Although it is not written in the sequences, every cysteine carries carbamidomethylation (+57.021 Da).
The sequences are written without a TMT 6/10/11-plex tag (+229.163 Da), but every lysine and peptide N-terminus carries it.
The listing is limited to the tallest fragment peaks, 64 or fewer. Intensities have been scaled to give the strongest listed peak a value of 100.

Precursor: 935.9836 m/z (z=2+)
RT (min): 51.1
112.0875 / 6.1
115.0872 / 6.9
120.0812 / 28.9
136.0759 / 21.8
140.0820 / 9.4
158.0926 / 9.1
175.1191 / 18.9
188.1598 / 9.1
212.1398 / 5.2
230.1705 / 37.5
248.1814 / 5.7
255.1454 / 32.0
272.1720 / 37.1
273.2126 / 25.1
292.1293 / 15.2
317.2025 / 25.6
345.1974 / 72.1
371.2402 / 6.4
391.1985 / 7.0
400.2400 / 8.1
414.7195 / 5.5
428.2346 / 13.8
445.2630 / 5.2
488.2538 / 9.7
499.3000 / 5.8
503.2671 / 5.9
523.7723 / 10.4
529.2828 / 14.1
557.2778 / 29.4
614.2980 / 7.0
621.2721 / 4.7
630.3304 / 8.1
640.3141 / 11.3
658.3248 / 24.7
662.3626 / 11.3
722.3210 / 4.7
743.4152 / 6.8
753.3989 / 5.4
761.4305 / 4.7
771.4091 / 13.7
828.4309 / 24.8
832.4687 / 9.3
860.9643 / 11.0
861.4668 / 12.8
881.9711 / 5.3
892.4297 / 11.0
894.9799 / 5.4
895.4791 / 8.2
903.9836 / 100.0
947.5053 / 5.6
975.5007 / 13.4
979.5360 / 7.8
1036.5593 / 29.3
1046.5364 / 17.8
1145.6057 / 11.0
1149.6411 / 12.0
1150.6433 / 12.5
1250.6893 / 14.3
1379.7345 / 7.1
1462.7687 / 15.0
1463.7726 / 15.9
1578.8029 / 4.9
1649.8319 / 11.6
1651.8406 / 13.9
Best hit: DM(+15.99)ETIGFAVYQVPR
Reliability: 99%
PTMs: oxidation on M2
Precursor error: +1.5 ppm
Matched intensity: 75%
Backbone bonds with an ion: 13 of 13
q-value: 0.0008
Source protein: Calpain-1 catalytic subunit (Capn1, O35350)
Location: 437-450
Measured neutral mass: 1869.953 Da
Order not fixed by the main ion series: none
Peaks accounted for:
  112.0875 imm(R-NH3)
  120.0812 imm(F)
  136.0759 imm(Y)
  158.0926 y1-NH3+
  175.1191 y1+
  230.1705 cleaved tag
  255.1454 y2-NH3+
  272.1720 y2+
  317.2025 a1+
  345.1974 b1+
  371.2402 y3+
  391.1985 int. VYQ
  428.2346 b2-CH4SO+
  488.2538 int. YQVP
  499.3000 y4+
  557.2778 b3-CH4SO+
  621.2721 b3+
  658.3248 b4-CH4SO+
  662.3626 y5+
  722.3210 b4+
  761.4305 y6+
  771.4091 b5-CH4SO+
  828.4309 b6-CH4SO+
  832.4687 y7+
  892.4297 b6+
  903.9836 parent-CH4SO++
  975.5007 b7-CH4SO+
  979.5360 y8+
  1036.5593 y9+
  1046.5364 b8-CH4SO+
  1145.6057 b9-CH4SO+
  1149.6411 y10+
  1150.6433 y10+ isotope
  1250.6893 y11+
  1379.7345 y12+
  1462.7687 y13-CH4SO+
  1463.7726 y13-CH4SO+ isotope

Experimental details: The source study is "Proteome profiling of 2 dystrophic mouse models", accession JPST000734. Sample source (organism): Mus musculus. Recorded for this sample: strain: C57BL/6 background; material: tibialis anterior muscle; health: mixed: healthy and Duchenne muscular dystrophy models; multiplexed genotypes: wild type, mdx, mdx52 (3 mice each); fraction: IEF fraction 33. The sample was digested using trypsin. Instrument: Q Exactive, HCD.